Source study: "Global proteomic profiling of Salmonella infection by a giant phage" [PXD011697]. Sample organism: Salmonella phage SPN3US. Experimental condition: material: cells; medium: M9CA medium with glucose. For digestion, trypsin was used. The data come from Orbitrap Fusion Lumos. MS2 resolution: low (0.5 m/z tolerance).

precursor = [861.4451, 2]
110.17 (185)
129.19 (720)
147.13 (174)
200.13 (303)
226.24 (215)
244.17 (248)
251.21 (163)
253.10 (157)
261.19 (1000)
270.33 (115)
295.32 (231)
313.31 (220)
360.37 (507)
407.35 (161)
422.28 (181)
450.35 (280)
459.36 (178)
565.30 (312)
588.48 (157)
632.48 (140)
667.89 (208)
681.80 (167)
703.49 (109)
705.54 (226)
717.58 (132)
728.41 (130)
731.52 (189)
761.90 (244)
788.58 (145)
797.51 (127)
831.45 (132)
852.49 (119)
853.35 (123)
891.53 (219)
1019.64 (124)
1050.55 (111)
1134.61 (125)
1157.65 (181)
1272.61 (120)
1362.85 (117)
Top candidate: AKLHDYYKDEVVNK
Reliability: 99%
Elemental formula: C78H120N20O24; Precursor error: -1.6 ppm; Matched intensity: 83%; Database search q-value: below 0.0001
Ion assignments: {"147.13": "y1", "261.19": "y2", "360.37": "y3", "459.36": "y4", "588.48": "y5", "703.49": "y6", "831.45": "y7", "1157.65": "y9", "1272.61": "y10", "705.54": "y11 2+", "761.90": "y12 2+", "200.13": "b2", "313.31": "b3", "450.35": "b4", "565.30": "b5", "728.41": "b6", "891.53": "b7", "1019.64": "b8", "1134.61": "b9", "632.48": "b10 2+", "1362.85": "b11", "731.52": "b12 2+", "788.58": "b13 2+", "129.19": "y1-H2O", "244.17": "y2-NH3", "407.35": "y7-H2O 2+", "295.32": "b3-H2O", "422.28": "a4", "852.49": "p-H2O 2+", "110.17": "imm(H)"}